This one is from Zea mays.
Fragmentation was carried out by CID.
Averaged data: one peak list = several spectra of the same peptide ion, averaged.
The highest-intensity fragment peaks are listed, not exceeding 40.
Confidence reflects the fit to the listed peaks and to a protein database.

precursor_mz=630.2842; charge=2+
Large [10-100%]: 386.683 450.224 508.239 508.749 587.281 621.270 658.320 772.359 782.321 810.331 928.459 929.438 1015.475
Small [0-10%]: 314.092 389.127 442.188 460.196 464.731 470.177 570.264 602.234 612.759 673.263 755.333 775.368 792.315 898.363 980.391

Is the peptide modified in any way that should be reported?
None to report.

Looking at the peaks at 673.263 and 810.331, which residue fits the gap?
For a gap of 137.068, the match is histidine (H), with residue mass 137.059.

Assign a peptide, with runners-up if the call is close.
1. EDSGVNAHSTSR (99%)

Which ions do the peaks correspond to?
  314.092 b3-H2O
  386.683 y7 2+
  389.127 b4
  450.224 y4
  464.731 y9 2+
  470.177 b5-H2O
  508.239 y10 2+
  508.749 y10 2+ 13C
  570.264 y5-NH3
  587.281 y5
  602.234 b6
  621.270 precursor-H2O 2+
  658.320 y6
  673.263 b7
  755.333 y7-NH3
  772.359 y7
  792.315 b8-H2O
  810.331 b8
  928.459 y9
  980.391 b10-H2O
  1015.475 y10

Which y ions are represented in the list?
y4, y5, y6, y7, y9 and y10.

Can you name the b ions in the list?
b4, b6, b7 and b8.

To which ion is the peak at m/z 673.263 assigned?
The peak at m/z 673.263 is assigned to b7, which represents the first 7 residues (EDSGVNA), charge 1+.